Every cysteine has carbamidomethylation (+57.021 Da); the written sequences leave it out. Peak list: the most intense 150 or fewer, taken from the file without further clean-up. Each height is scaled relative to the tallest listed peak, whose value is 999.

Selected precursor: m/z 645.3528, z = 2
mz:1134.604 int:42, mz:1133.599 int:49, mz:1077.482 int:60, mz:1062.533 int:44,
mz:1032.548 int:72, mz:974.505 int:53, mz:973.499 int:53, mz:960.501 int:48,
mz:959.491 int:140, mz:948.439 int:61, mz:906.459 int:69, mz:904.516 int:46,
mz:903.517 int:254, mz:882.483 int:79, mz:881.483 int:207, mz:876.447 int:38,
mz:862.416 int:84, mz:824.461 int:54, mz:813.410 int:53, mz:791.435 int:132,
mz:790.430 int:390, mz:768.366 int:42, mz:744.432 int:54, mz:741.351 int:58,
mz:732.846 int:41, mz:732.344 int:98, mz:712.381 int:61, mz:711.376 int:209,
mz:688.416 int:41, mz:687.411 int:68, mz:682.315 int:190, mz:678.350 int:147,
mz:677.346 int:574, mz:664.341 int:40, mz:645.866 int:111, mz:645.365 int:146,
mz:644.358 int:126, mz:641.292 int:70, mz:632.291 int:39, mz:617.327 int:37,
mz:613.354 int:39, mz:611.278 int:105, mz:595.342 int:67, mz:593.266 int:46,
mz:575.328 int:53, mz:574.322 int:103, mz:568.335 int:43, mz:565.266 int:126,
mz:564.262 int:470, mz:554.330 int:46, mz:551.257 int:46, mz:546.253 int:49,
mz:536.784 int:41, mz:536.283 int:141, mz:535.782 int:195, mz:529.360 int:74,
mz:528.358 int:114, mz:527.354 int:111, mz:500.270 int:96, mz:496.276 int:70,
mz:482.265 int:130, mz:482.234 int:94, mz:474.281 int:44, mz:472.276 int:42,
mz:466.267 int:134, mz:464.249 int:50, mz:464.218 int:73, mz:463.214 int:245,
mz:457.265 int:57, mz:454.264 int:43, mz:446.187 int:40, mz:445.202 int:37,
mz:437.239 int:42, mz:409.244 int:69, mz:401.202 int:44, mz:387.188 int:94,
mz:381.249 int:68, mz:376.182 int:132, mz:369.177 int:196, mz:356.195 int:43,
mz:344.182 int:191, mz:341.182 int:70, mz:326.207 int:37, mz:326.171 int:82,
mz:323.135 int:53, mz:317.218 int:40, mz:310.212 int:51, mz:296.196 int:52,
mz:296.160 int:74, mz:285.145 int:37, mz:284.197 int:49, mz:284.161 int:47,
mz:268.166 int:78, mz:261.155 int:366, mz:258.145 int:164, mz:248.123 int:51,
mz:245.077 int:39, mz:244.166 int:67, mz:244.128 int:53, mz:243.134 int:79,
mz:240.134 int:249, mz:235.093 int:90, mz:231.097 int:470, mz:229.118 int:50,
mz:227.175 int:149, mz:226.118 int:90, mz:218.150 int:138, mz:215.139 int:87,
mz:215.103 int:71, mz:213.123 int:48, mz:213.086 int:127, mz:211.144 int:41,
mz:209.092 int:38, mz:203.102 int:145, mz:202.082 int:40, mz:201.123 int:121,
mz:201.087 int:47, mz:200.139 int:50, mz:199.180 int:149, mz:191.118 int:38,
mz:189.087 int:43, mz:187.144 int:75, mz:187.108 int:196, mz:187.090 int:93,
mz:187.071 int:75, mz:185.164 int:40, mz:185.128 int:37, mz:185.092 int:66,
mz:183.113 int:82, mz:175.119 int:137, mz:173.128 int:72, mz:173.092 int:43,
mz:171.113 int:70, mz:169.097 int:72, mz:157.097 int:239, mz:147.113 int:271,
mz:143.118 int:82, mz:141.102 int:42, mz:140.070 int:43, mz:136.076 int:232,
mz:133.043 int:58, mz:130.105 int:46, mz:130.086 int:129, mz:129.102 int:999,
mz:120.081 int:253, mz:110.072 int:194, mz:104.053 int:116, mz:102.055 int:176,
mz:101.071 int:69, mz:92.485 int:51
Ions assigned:
102.055	imm E
129.102	a2
130.086	y1-NH3
130.105	a2 M+1
147.113	y1
157.097	b2
173.128	int VT-CO
183.113	int VT-H2O
187.144	int LT-CO
189.087	int TS
199.180	int LL-CO
201.123	int VT
203.102	int TE-CO
213.086	int TE-H2O
215.139	int LT
227.175	int LL
231.097	int TE
240.134	b3-H2O
243.134	int EL
244.128	y2-NH3
258.145	b3
261.155	y2
326.171	int TEL-H2O
344.182	int TEL
369.177	b4-H2O
376.182	y3
387.188	b4
445.202	y4-H2O
446.187	y4-NH3
457.265	int TELL
463.214	y4
464.218	y4 M+1
472.276	a5
482.265	b5-H2O
500.270	b5
546.253	y5-H2O
564.262	y5
565.266	y5 M+1
595.342	b6-H2O
613.354	b6
677.346	y6
678.350	y6 M+1
790.430	y7
791.435	y7 M+1
903.517	y8
904.516	y8 M+1
1032.548	y9
1133.599	y10
1134.604	y10 M+1
Peptide call: GVTELLLTSDNK
Estimated confidence: confident
Error: +2.8 ppm
Intensity explained: 51%
Bond coverage: 10 of 11
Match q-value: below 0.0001
Precursor neutral mass: 1288.691 Da
Order not shown by the fragments: G1-V2
Likely interfering peptide: DVEDEETWIR (2+), giving y1 175.119, b2 215.103, y3 474.281, y4 575.328, y7 948.439, y8 1077.482

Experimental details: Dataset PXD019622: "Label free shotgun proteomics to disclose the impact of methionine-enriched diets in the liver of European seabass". The sample was sourced from Dicentrarchus labrax. Cleaved with trypsin. Instrument of acquisition: Q Exactive.